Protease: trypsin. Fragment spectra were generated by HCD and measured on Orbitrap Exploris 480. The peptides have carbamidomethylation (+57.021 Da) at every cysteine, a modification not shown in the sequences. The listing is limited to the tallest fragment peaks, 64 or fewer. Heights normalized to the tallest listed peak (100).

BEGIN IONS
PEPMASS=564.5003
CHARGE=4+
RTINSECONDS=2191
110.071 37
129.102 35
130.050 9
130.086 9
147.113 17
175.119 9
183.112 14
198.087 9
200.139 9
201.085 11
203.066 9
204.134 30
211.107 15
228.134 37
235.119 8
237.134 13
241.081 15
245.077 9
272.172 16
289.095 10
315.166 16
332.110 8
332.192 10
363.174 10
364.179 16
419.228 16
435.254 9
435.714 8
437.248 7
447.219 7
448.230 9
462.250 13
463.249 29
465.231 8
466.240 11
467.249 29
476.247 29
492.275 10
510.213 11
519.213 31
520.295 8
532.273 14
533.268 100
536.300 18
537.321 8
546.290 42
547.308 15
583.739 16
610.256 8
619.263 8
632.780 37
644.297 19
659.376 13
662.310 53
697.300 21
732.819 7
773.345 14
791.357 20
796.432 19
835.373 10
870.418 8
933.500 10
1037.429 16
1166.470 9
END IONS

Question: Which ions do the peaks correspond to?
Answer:
110.071,immonium H
129.102,y1-H2O
130.086,y1-NH3
147.113,y1
200.139,a2
201.085,internal-EA
203.066,internal-SD
204.134,y2
211.107,b2-NH3
228.134,b2
235.119,internal-PH
245.077,internal-DE
315.166,y3-NH3
332.110,internal-SDE
332.192,y3
419.228,y4
462.250,b4
476.247,y5
533.268,y6
632.780,b12 2+
644.297,y7-H2O
662.310,y7
697.300,b13 2+
732.819,b14 2+
773.345,y8-H2O
791.357,y8

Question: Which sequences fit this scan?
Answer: LNPHKDNDGASDEAEEGGSQGK
Chance of being right: 0.99